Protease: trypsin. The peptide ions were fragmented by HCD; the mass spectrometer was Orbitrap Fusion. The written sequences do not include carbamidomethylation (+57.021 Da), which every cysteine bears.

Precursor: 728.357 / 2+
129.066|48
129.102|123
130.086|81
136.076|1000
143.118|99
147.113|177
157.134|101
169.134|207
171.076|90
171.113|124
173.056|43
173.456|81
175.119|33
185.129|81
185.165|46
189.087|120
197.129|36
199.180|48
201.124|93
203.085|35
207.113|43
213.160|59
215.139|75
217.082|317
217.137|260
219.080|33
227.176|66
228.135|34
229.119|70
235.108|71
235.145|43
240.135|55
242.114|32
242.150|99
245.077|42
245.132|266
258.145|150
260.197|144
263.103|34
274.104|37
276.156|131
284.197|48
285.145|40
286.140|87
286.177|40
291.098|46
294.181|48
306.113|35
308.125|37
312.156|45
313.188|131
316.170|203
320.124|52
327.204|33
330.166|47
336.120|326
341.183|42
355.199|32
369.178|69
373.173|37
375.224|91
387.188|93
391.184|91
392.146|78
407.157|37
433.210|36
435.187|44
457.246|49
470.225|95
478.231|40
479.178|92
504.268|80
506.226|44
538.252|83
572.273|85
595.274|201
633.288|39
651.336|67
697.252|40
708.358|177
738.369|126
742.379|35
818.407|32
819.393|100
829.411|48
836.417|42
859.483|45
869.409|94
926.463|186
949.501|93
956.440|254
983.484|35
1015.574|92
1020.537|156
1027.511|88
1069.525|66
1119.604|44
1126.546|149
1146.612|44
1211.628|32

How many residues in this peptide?
It has 13 residues.

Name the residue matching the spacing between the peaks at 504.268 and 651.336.
The gap equals 147.068 and corresponds to phenylalanine (F), which has a residue mass of 147.068.

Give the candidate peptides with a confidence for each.
TDLGLSMSFEDLK
Confidence: almost certain, 99%
Alternatives: none close

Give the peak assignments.
- 147.113: y1
- 260.197: y2
- 375.224: y3
- 504.268: y4
- 651.336: y5
- 738.369: y6
- 869.409: y7
- 956.440: y8
- 1069.525: y9
- 1126.546: y10
- 217.082: b2
- 330.166: b3
- 387.188: b4
- 129.102: y1-H2O
- 130.086: y1-NH3
- 312.156: b3-H2O
- 369.178: b4-H2O
- 189.087: a2
- 240.135: internal-GLS-H2O
- 258.145: internal-GLS
- 284.197: internal-LGL
- 286.140: internal-DLG
- 306.113: internal-SMS
- 392.146: internal-FED
- 479.178: internal-SFED
Probably mixed in: DGYVALQLGFDEK, 2+, precursor 727.86. Ions: b2 173.056, y2 276.156, b3 336.120, y3 391.184, b4 435.187, b5 506.226, y4 538.252, y5 595.274, y6 708.358, y7 836.417, y8 949.501, y9 1020.537, y10 1119.604